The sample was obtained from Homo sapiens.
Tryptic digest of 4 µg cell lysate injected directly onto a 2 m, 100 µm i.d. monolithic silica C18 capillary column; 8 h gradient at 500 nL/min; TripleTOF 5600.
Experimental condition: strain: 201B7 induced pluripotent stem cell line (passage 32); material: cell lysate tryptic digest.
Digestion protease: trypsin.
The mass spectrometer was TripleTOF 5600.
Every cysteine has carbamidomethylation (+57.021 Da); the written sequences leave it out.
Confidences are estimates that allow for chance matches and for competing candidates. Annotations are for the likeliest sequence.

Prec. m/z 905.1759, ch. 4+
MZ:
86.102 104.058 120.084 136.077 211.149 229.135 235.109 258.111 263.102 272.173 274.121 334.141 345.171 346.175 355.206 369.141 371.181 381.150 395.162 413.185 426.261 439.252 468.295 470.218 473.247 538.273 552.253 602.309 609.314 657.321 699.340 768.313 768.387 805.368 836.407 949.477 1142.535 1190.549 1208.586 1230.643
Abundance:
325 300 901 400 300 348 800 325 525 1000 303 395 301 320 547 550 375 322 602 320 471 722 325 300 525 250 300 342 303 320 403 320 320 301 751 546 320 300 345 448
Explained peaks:
  120.084 imm F
  136.077 imm Y
  235.109 a2
  263.102 b2
  272.173 y2
  334.141 internal DFA
  439.252 internal PLLD
  602.309 b5-H2O
  836.407 y6
  949.477 y7
Interpretation: DFFPLLDFAYMPNNSLTPSLQEQLCQLYPR (prob. 60%); or something unlisted (prob. 40%)
Neutral mass: 3616.674 Da